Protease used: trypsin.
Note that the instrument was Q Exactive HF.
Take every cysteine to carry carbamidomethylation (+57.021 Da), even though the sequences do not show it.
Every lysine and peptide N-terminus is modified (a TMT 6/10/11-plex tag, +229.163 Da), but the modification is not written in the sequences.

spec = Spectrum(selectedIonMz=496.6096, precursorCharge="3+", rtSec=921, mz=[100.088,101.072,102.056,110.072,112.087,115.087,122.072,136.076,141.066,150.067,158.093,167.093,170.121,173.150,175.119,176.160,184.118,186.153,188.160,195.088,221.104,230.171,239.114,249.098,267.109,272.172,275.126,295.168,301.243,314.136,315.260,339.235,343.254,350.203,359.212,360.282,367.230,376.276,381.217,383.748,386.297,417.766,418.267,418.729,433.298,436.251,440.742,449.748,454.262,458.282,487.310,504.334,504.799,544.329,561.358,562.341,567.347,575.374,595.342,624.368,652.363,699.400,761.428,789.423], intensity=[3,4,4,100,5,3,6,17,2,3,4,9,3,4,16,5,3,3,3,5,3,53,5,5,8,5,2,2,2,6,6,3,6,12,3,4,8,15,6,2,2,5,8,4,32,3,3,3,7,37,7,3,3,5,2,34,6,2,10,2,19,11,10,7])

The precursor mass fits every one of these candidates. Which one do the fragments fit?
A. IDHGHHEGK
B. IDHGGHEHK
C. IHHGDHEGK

IDHGHHEGK, listed as A.

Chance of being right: 99%
Peak annotations: 376.276 -> y1+, 433.298 -> y2+, 562.341 -> y3+, 699.400 -> y4+, 350.203 -> y4++, 418.729 -> y5++, 343.254 -> b1+, 458.282 -> b2+, 595.342 -> b3+, 652.363 -> b4+, 789.423 -> b5+, 544.329 -> y3-H2O+, 315.260 -> a1+, 567.347 -> a3+, 624.368 -> a4+, 761.428 -> a5+, 167.093 -> internal HG-CO, 195.088 -> internal HG, 239.114 -> internal HE-CO, 249.098 -> internal HE-H2O, 267.109 -> internal HE, 275.126 -> internal HH, 102.056 -> E immonium, 110.072 -> H immonium, 230.171 -> whole tag